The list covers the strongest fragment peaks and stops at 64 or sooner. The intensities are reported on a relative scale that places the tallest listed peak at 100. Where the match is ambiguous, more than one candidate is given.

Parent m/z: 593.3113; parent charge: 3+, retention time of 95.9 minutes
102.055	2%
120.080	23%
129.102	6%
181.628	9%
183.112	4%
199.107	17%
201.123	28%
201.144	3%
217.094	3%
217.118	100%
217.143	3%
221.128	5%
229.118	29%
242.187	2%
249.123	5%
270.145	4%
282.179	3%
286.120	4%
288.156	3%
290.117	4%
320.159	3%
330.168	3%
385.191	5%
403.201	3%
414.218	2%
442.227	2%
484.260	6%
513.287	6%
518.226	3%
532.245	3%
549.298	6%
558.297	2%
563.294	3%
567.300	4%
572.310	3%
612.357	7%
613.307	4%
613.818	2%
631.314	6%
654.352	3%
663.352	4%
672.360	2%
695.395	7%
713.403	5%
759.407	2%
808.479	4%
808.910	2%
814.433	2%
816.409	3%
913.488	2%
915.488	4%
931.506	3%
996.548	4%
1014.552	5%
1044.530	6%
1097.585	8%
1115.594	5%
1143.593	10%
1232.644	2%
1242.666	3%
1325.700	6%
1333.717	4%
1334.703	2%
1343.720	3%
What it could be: {"VETGMIKPGMVVTFAPT": "very high, 99%"}
Calculated monoisotopic mass: 1776.9154 Da | Precursor mass error: -1.9 ppm | Matched intensity: 71% | Cleavages seen: 12 of 16 | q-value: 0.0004 | Measured neutral mass: 1776.912 Da | Termini: one end was not made by the enzyme
Peaks accounted for: 102.055 [y1-H2O] | 120.080 [imm(F)] | 199.107 [y2-H2O] | 201.123 [a2] | 217.118 [y2] | 221.128 [TF-CO internal] | 229.118 [b2] | 242.187 [IK internal] | 249.123 [TF internal] | 270.145 [y3-H2O] | 286.120 [PGM internal] | 288.156 [y3] | 290.117 [TGM internal] | 320.159 [TFA internal] | 330.168 [b3] | 385.191 [PGMV internal] | 403.201 [TGMI internal] | 414.218 [KPGM internal] | 484.260 [PGMVV internal] | 518.226 [b5] | 563.294 [b11-H2O²⁺] | 613.307 [b6-H2O] | 631.314 [b6] | 663.352 [b13-H2O²⁺] | 672.360 [b13²⁺] | 759.407 [b7] | 913.488 [b9] | 1044.530 [b10] | 1115.594 [a11] | 1143.593 [b11] | 1242.666 [b12] | 1325.700 [b13-H2O] | 1343.720 [b13]

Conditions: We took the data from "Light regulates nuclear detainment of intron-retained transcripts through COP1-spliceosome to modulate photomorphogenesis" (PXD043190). The sample originates from Arabidopsis thaliana. The sample: genotype: DCS3 overexpression (HA tag); treatment: immunoprecipitation bait DCS3 (HA tag). Protease for the digest: trypsin. The mass spectrometer used was Orbitrap Fusion, with HCD as the fragmentation method.